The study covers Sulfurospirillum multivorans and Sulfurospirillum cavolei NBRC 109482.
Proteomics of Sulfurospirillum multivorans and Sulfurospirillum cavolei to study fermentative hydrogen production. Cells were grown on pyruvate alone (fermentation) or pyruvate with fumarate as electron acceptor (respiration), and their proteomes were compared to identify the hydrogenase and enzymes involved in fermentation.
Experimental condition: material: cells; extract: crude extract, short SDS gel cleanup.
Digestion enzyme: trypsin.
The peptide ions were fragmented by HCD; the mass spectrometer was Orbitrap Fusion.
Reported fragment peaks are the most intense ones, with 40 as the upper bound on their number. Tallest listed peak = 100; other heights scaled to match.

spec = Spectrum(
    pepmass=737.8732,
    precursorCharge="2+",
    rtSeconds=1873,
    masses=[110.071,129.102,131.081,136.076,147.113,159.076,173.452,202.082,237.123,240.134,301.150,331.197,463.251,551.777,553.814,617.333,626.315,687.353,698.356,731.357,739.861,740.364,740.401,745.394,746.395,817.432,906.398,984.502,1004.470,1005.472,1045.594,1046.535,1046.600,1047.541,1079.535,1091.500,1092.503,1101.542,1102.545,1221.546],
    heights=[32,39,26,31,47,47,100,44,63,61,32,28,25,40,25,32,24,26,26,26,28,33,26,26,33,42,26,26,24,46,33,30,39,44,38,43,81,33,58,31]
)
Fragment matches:
129.102,y1-H2O
131.081,a2
147.113,y1
159.076,b2
331.197,y3
731.357,b8
Proposed sequence: SASSVDIAGAPTSPSK (probable, 90%)
Modifications: none | Formula: C61H103N17O25 | Mass error: +0.5 ppm | Share of listed intensity explained: 14% | Backbone bonds with an ion: 4 of 15 | Source protein: Membrane protein insertase YidC (yidC, A0AA86AM83) | Position in protein: 59-74